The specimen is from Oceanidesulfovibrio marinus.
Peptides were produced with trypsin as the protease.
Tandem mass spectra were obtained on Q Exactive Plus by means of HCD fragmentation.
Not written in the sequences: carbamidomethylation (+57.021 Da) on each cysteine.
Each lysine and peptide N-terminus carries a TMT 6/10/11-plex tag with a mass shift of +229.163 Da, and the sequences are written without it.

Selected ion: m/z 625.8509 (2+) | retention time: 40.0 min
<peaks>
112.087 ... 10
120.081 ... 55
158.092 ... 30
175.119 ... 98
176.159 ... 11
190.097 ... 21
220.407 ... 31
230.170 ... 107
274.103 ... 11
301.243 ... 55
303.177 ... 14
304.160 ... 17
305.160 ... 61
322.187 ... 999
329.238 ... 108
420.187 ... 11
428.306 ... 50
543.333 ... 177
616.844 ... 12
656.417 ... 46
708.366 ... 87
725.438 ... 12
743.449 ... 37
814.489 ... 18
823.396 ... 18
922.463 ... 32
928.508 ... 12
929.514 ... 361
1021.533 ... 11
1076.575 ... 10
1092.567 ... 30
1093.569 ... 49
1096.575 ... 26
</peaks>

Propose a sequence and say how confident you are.
VVDLSADFR
Match confidence: firm

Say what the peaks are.
ion	m/z
immonium R-NH3	112.087
immonium F	120.081
y1-NH3	158.092
y1	175.119
cleaved tag	230.170
internal SAD	274.103
a1	301.243
y2-NH3	305.160
y2	322.187
b1	329.238
y3-NH3	420.187
b2	428.306
b3	543.333
prec-H2O++	616.844
b4	656.417
y6	708.366
b5-H2O	725.438
b5	743.449
b6	814.489
y7	823.396
y8	922.463
b7	929.514
b8	1076.575

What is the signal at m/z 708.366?
You are looking at y6 at m/z 708.366, which corresponds to the last 6 residues (LSADFR), charge 1+.

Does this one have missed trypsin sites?
No missed cleavages.